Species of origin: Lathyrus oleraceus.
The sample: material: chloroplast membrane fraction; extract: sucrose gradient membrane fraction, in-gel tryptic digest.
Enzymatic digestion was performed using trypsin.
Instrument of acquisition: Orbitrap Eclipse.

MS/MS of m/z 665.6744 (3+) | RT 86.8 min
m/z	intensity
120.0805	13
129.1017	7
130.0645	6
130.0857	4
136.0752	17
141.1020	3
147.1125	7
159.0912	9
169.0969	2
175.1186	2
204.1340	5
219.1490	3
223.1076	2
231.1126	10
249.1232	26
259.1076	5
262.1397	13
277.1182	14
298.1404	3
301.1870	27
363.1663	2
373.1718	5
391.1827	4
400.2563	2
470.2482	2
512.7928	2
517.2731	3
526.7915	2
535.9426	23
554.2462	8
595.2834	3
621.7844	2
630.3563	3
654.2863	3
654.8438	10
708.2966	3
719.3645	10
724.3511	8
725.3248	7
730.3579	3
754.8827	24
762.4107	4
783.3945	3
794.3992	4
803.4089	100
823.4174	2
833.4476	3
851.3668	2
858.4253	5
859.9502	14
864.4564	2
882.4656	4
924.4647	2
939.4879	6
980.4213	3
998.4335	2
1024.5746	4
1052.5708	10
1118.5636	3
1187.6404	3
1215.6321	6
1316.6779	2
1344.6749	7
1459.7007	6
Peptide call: EFLPAEIRDTVGLYEDK 99%
Formula: C90H139N21O30
Monoisotopic mass: 1993.9997 Da
Precursor error: +0.9 ppm
Explained intensity: 67%
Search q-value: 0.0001
Species: Pisum sativum
Neutral mass: 1994.001 Da
Peak assignments: y1 (147.1125) | y2 (262.1397) | y3 (391.1827) | y4 (554.2462) | y6 (724.3511) | y7 (823.4174) | y8 (924.4647) | y11^2+ (654.8438) | y12^2+ (719.3645) | y13^2+ (754.8827) | y14^2+ (803.4089) | y14^3+ (535.9426) | y15^2+ (859.9502) | b2 (277.1182) | y1-H2O (129.1017) | y1-NH3 (130.0857) | y3-H2O (373.1718) | b2-H2O (259.1076) | b8-NH3 (939.4879) | b8-NH3^2+ (470.2482) | b14-NH3^2+ (794.3992) | a2 (249.1232) | PA-CO internal (141.1020) | PA internal (169.0969) | PAE internal (298.1404) | imm F (120.0805) | imm Y (136.0752)